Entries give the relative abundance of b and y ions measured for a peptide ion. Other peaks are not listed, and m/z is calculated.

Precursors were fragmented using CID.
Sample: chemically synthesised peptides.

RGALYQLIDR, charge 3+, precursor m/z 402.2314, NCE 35
m/z 143.087 intensiteit 4 b3^2+
m/z 175.119 intensiteit 30 y1
m/z 199.629 intensiteit 3 b4^2+
m/z 202.119 intensiteit 5 y3^2+
m/z 258.661 intensiteit 18 y4^2+
m/z 281.161 intensiteit 16 b5^2+
m/z 285.167 intensiteit 4 b3
m/z 290.146 intensiteit 26 y2
m/z 322.690 intensiteit 20 y5^2+
m/z 345.190 intensiteit 91 b6^2+
m/z 398.251 intensiteit 4 b4
m/z 458.274 intensiteit 21 b8^2+
m/z 515.788 intensiteit 2 b9^2+
m/z 516.314 intensiteit 100 y4
m/z 561.314 intensiteit 36 b5
m/z 644.373 intensiteit 9 y5
m/z 689.373 intensiteit 43 b6
m/z 802.457 intensiteit 4 b7

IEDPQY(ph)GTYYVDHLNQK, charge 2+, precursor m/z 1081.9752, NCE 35
m/z 389.214 intensiteit 2 y3
m/z 502.298 intensiteit 3 y4
m/z 583.272 intensiteit 2 b5
m/z 639.357 intensiteit 8 y5
m/z 754.384 intensiteit 9 y6
m/z 790.843 intensiteit 4 y12^2+
m/z 826.302 intensiteit 7 b6
m/z 853.453 intensiteit 10 y7
m/z 854.872 intensiteit 16 y13^2+
m/z 883.323 intensiteit 4 b7
m/z 887.872 intensiteit 2 b14^2+
m/z 903.398 intensiteit 100 y14^2+
m/z 944.893 intensiteit 1 b15^2+
m/z 960.912 intensiteit 22 y15^2+
m/z 984.371 intensiteit 3 b8
m/z 1008.922 intensiteit 4 b16^2+
m/z 1016.516 intensiteit 17 y8
m/z 1025.433 intensiteit 5 y16^2+
m/z 1147.434 intensiteit 5 b9
m/z 1179.579 intensiteit 6 y9
m/z 1280.627 intensiteit 4 y10
m/z 1310.498 intensiteit 4 b10
m/z 1337.648 intensiteit 12 y11
m/z 1409.566 intensiteit 4 b11
m/z 1524.593 intensiteit 3 b12
m/z 1580.678 intensiteit 4 y12
m/z 1661.652 intensiteit 1 b13
m/z 1774.736 intensiteit 2 b14
m/z 1888.779 intensiteit 1 b15

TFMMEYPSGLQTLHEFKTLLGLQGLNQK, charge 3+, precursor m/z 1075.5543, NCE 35
m/z 380.164 intensiteit 2 b3
m/z 389.214 intensiteit 1 y3
m/z 559.320 intensiteit 3 y5
m/z 640.247 intensiteit 2 b5
m/z 656.901 intensiteit 1 y12^2+
m/z 687.378 intensiteit 1 y6
m/z 800.462 intensiteit 1 y7
m/z 803.310 intensiteit 4 b6
m/z 857.484 intensiteit 6 y8
m/z 863.486 intensiteit 4 y15^2+
m/z 900.363 intensiteit 2 b7
m/z 920.028 intensiteit 2 y16^2+
m/z 970.568 intensiteit 7 y9
m/z 987.395 intensiteit 2 b8
m/z 1020.982 intensiteit 2 b17^2+
m/z 1034.581 intensiteit 4 y18^2+
m/z 1044.417 intensiteit 5 b9
m/z 1083.652 intensiteit 2 y10
m/z 1119.634 intensiteit 4 y20^2+
m/z 1128.047 intensiteit 1 b19^2+
m/z 1157.501 intensiteit 1 b10
m/z 1163.150 intensiteit 3 y21^2+
m/z 1184.700 intensiteit 7 y11
m/z 1211.676 intensiteit 100 y22^2+
m/z 1213.100 intensiteit 44 b21^2+
m/z 1269.642 intensiteit 3 b22^2+
m/z 1285.559 intensiteit 1 b11
m/z 1293.208 intensiteit 36 y23^2+
m/z 1312.795 intensiteit 2 y12
m/z 1333.672 intensiteit 2 b23^2+
m/z 1357.729 intensiteit 16 y24^2+
m/z 1423.250 intensiteit 15 y25^2+
m/z 1475.746 intensiteit 2 b26^2+
m/z 1488.770 intensiteit 10 y26^2+

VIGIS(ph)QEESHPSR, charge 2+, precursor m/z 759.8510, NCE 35
m/z 262.151 intensiteit 2 y2
m/z 270.181 intensiteit 3 b3
m/z 356.672 intensiteit 3 y6^2+
m/z 359.204 intensiteit 29 y3
m/z 383.265 intensiteit 2 b4
m/z 485.223 intensiteit 3 y8^2+
m/z 496.263 intensiteit 8 y4
m/z 550.264 intensiteit 2 b5
m/z 568.722 intensiteit 3 y9^2+
m/z 583.295 intensiteit 14 y5
m/z 625.264 intensiteit 1 y10^2+
m/z 629.279 intensiteit 1 b11^2+
m/z 653.775 intensiteit 15 y11^2+
m/z 712.337 intensiteit 100 y6
m/z 807.365 intensiteit 2 b7
m/z 841.380 intensiteit 7 y7
m/z 936.407 intensiteit 2 b8
m/z 969.438 intensiteit 7 y8
m/z 1023.439 intensiteit 2 b9
m/z 1136.437 intensiteit 5 y9
m/z 1160.498 intensiteit 10 b10
m/z 1306.542 intensiteit 2 y11
m/z 1344.583 intensiteit 2 b12

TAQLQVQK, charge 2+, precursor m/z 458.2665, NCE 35
m/z 147.113 intensiteit 26 y1
m/z 173.092 intensiteit 34 b2
m/z 251.653 intensiteit 2 y4^2+
m/z 275.171 intensiteit 18 y2
m/z 301.151 intensiteit 19 b3
m/z 308.195 intensiteit 2 y5^2+
m/z 372.224 intensiteit 90 y6^2+
m/z 374.240 intensiteit 36 y3
m/z 407.743 intensiteit 10 y7^2+
m/z 414.235 intensiteit 32 b4
m/z 502.298 intensiteit 43 y4
m/z 542.293 intensiteit 16 b5
m/z 615.382 intensiteit 76 y5
m/z 641.362 intensiteit 19 b6
m/z 743.441 intensiteit 100 y6
m/z 769.420 intensiteit 41 b7
m/z 814.478 intensiteit 1 y7

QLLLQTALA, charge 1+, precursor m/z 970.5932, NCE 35
m/z 355.234 intensiteit 8 b3
m/z 468.318 intensiteit 7 b4
m/z 503.282 intensiteit 1 y5
m/z 596.377 intensiteit 14 b5
m/z 616.366 intensiteit 5 y6
m/z 697.424 intensiteit 7 b6
m/z 729.451 intensiteit 2 y7
m/z 768.461 intensiteit 48 b7
m/z 881.545 intensiteit 100 b8

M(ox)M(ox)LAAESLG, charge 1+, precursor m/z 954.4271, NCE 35
m/z 405.198 intensiteit 2 y4
m/z 408.162 intensiteit 4 b3
m/z 479.199 intensiteit 7 b4
m/z 550.236 intensiteit 10 b5
m/z 660.356 intensiteit 8 y7
m/z 679.279 intensiteit 38 b6
m/z 766.311 intensiteit 21 b7
m/z 879.395 intensiteit 100 b8

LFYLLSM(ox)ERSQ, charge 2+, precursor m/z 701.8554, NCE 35
m/z 234.108 intensiteit 5 y2
m/z 261.160 intensiteit 14 b2
m/z 390.210 intensiteit 15 y3
m/z 424.223 intensiteit 33 b3
m/z 433.705 intensiteit 2 y7^2+
m/z 490.247 intensiteit 1 y8^2+
m/z 519.252 intensiteit 30 y4
m/z 537.307 intensiteit 36 b4
m/z 571.779 intensiteit 25 y9^2+
m/z 585.305 intensiteit 47 b9^2+
m/z 628.821 intensiteit 33 b10^2+
m/z 645.313 intensiteit 3 y10^2+
m/z 650.391 intensiteit 58 b5
m/z 666.288 intensiteit 24 y5
m/z 737.423 intensiteit 17 b6
m/z 753.320 intensiteit 100 y6
m/z 866.404 intensiteit 57 y7
m/z 884.459 intensiteit 21 b7
m/z 979.488 intensiteit 27 y8
m/z 1013.501 intensiteit 15 b8
m/z 1142.551 intensiteit 20 y9
m/z 1169.602 intensiteit 39 b9
m/z 1256.634 intensiteit 14 b10

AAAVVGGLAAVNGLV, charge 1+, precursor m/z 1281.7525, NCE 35
m/z 469.277 intensiteit 2 b6
m/z 526.298 intensiteit 2 b7
m/z 639.382 intensiteit 13 b8
m/z 643.377 intensiteit 2 y7
m/z 710.420 intensiteit 21 b9
m/z 756.461 intensiteit 1 y8
m/z 781.457 intensiteit 40 b10
m/z 813.483 intensiteit 2 y9
m/z 870.504 intensiteit 11 y10
m/z 880.525 intensiteit 52 b11
m/z 969.573 intensiteit 8 y11
m/z 994.568 intensiteit 23 b12
m/z 1051.589 intensiteit 28 b13
m/z 1068.641 intensiteit 4 y12
m/z 1139.678 intensiteit 3 y13
m/z 1164.674 intensiteit 100 b14

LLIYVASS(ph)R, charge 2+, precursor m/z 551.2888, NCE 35
m/z 175.119 intensiteit 3 y1
m/z 227.175 intensiteit 60 b2
m/z 340.259 intensiteit 29 b3
m/z 342.117 intensiteit 7 y2
m/z 429.149 intensiteit 63 y3
m/z 438.205 intensiteit 22 y7^2+
m/z 494.747 intensiteit 7 y8^2+
m/z 500.186 intensiteit 67 y4
m/z 503.323 intensiteit 29 b4
m/z 599.255 intensiteit 58 y5
m/z 602.391 intensiteit 40 b5
m/z 673.428 intensiteit 38 b6
m/z 760.460 intensiteit 9 b7
m/z 762.318 intensiteit 100 y6
m/z 875.402 intensiteit 92 y7
m/z 927.459 intensiteit 1 b8
m/z 988.486 intensiteit 2 y8